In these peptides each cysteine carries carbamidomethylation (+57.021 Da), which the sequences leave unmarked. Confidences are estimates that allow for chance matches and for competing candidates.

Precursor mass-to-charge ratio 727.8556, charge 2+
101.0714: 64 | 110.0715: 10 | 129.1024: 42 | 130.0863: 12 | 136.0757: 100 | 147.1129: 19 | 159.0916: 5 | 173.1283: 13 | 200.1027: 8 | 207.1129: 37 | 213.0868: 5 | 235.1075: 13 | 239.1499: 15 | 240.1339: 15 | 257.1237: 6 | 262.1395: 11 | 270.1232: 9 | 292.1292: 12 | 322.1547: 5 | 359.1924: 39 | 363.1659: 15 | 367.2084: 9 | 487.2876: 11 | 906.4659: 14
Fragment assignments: y1 +K (147.1129), y2 +D (262.1395), y3 +P (359.1924), y4 +K (487.2876), y7 +YQQ (906.4659), b2 +YA (235.1075), b3 +Q (363.1659), y1-H2O (129.1024), y1-NH3 (130.0863), a2 (207.1129), AQ internal (200.1027), PD internal (213.0868), QQ internal (257.1237), YQ internal (292.1292), immonium Q (101.0714), immonium Y (136.0757), immonium W (159.0916)
Possible peptides:
- YAQWYQQKPDK, probability 0.99
Modifications: none; Chemical formula: C68H95N17O19; Mass error: -1.6 ppm; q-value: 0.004; Protein match: Ig-like domain-containing protein (A0ABK0M0X0); Position in protein: 31-41; Residues the ladder does not order: Y1-A2, Y5-Q7

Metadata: Species of origin: Rattus norvegicus. Protease for the digest: trypsin.